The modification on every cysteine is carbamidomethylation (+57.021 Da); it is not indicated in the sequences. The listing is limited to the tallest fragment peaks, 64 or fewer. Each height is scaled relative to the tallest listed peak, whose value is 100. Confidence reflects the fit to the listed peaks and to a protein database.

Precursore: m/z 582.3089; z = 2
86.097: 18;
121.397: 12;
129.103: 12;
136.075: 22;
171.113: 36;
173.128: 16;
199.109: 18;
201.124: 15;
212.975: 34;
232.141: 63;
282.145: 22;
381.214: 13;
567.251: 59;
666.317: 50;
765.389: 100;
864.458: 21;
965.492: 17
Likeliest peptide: TPTVVVGYDGR, probability 99%
Mods: none; Elemental formula: C51H82N14O17; Theoretical neutral mass: 1162.5982 Da; Intensity explained: 86%; Measured neutral mass: 1162.603 Da
Interpreted peaks:
86.097: 18 = ?;
121.397: 12 = ?;
129.103: 12 = ?;
136.075: 22 = imm Y;
171.113: 36 = a2;
173.128: 16 = int(TV-28);
199.109: 18 = b2;
201.124: 15 = int(TV);
212.975: 34 = ?;
232.141: 63 = y2;
282.145: 22 = b3-18;
381.214: 13 = b4-18;
567.251: 59 = y5;
666.317: 50 = y6;
765.389: 100 = y7;
864.458: 21 = y8;
965.492: 17 = y9

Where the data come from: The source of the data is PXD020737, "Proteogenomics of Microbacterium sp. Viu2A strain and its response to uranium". Biological source: Microbacterium sp. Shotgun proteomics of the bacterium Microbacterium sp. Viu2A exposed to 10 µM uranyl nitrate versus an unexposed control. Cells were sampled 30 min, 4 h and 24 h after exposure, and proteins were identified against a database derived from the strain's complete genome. Sample conditions: strain: Viu2A. Protein cleavage by trypsin. Measurements were performed with Q Exactive HF as the instrument.